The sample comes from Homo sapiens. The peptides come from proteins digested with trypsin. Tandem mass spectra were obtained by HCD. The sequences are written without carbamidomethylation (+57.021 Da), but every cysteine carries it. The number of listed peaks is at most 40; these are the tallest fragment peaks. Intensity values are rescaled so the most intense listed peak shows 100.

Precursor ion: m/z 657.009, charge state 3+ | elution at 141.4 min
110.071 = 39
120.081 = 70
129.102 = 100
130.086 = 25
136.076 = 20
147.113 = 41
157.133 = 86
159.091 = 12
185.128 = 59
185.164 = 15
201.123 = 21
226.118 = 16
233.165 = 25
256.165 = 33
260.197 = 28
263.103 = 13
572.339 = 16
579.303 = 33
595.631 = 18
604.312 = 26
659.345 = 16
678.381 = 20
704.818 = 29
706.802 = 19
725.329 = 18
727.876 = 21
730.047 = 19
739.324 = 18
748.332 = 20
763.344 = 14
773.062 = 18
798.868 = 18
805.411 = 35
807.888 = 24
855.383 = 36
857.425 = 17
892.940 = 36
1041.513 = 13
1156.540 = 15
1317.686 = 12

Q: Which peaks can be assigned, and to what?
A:
147.113  y1
260.197  y2
1317.686  y11
659.345  y11++
727.876  y12++
807.888  y13++
857.425  y14++
892.940  y15++
595.631  y15+++
185.128  b2
256.165  b3
725.329  b13++
798.868  b14++
129.102  y1-H2O
130.086  y1-NH3
157.133  a2
263.103  DF internal
110.071  imm(H)
120.081  imm(F)
136.076  imm(Y)

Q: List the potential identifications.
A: ALAVCHGPLDHYDFLIK
Confidence: high